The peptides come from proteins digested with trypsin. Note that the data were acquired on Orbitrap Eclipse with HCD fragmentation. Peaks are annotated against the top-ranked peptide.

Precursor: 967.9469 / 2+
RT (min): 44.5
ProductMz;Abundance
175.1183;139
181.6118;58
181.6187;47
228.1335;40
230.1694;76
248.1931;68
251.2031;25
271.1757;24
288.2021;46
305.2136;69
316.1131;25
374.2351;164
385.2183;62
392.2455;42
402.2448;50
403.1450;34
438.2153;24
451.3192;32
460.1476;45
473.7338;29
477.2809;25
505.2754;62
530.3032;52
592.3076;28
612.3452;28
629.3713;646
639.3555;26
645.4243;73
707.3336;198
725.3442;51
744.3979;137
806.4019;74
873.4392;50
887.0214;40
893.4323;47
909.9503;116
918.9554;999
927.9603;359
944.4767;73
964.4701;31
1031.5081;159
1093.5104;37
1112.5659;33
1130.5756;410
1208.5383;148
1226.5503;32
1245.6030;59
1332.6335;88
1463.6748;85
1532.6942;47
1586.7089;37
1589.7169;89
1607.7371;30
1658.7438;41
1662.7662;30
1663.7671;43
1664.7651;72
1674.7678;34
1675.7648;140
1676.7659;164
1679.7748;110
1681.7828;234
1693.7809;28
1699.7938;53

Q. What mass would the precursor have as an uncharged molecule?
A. By the relation M = (m/z − 1.00728) × 2, M is 1933.879 Da.

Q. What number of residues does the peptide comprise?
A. Residue count: 14.

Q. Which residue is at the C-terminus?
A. Residue: arginine (R).

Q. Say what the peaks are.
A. 175.1183 y1 +R | 288.2021 y2 +L | 402.2448 y3 +N | 530.3032 y4 +Q | 629.3713 y5 +V | 744.3979 y6 +D | 873.4392 y7 +E | 944.4767 y8 +A | 1031.5081 y9 +S | 1130.5756 y10 +V | 1245.6030 y11 +D | 1332.6335 y12 +S | 1463.6748 y13 +M | 271.1757 y2-NH3 | 385.2183 y3-NH3 | 612.3452 y5-NH3 | 1112.5659 y10-H2O | 505.2754 b2-H3PO4 | 592.3076 b3-H3PO4 | 707.3336 b4-H3PO4 | 806.4019 b5-H3PO4 | 893.4323 b6-H3PO4 | 964.4701 b7-H3PO4 | 1093.5104 b8-H3PO4 | 1208.5383 b9-H3PO4 | 918.9554 parent-H3PO4(2+) | 228.1335 internal-VQ | 316.1131 internal-AED | 403.1450 internal-SAED | 305.2136 whole tag

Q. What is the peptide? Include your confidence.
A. [TMTpro]-S[Phospho]MSDVSAEDVQNLR
How sure: high
Next best: none

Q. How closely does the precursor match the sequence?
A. Computed m/z 967.9461, giving +0.8 ppm error.

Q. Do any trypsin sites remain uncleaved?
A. Zero.

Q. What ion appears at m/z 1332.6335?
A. The peak at m/z 1332.6335 is y12: the last 12 residues (SDVSAEDVQNLR), charge 1+.

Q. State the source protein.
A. LIM domain only protein 7 (LMO7, Q8WWI1), residues 704 to 717.